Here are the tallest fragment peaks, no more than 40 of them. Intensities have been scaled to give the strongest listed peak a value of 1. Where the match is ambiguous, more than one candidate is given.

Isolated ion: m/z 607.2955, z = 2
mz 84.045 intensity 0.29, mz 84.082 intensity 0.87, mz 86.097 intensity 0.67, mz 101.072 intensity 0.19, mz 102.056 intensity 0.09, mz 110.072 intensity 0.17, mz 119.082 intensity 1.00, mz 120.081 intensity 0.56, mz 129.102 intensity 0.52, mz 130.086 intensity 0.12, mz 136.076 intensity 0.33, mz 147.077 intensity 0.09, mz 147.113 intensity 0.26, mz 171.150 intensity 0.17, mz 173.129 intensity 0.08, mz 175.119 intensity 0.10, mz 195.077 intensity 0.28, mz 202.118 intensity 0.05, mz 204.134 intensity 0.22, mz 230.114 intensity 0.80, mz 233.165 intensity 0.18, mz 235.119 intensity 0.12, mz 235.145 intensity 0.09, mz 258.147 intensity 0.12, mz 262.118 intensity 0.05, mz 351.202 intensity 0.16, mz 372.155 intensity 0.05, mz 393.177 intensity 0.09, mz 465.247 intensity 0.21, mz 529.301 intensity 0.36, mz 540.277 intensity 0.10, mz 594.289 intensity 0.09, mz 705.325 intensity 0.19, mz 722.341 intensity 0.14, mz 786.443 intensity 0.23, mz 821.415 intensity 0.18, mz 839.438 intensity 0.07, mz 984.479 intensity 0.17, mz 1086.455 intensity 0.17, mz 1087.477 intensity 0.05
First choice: TQYVQENFGK
Conf.: 99%
Modified residues: none; Theoretical neutral mass: 1212.5775 Da; Error: -0.9 ppm; Bond coverage: 8 of 9; Neutral mass: 1212.576 Da; Residues the ladder does not order: T1-Q2
Assignments:
84.082 → immonium K-NH3
230.114 → b2
120.081 → immonium F
129.102 → y1-H2O
136.076 → immonium Y
84.045 → immonium E-H2O
147.113 → y1
204.134 → y2
465.247 → y4
101.072 → immonium Q
705.325 → y6-NH3
821.415 → y7
984.479 → y8
351.202 → y3
722.341 → y6
130.086 → y1-NH3
102.056 → immonium E
393.177 → b3
594.289 → y5
202.118 → a2

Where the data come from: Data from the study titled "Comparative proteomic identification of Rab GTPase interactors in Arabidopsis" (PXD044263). Derived from Arabidopsis thaliana. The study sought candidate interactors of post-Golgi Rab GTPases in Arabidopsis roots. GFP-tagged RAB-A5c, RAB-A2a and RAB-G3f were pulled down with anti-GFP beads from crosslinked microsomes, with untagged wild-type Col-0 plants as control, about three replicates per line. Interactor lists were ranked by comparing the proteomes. Recorded for this sample: strain: Col-0; material: roots; treatment: naphthyl acetic acid; dose: 5 µM; time: 3 days after treatment (17 days growth); medium: 0.3x Murashige and Skoog, 1% sucrose, liquid; extract: anti-GFP co-immunoprecipitation of crosslinked microsomes. Protein digestion was performed with trypsin. Data were collected on Q Exactive.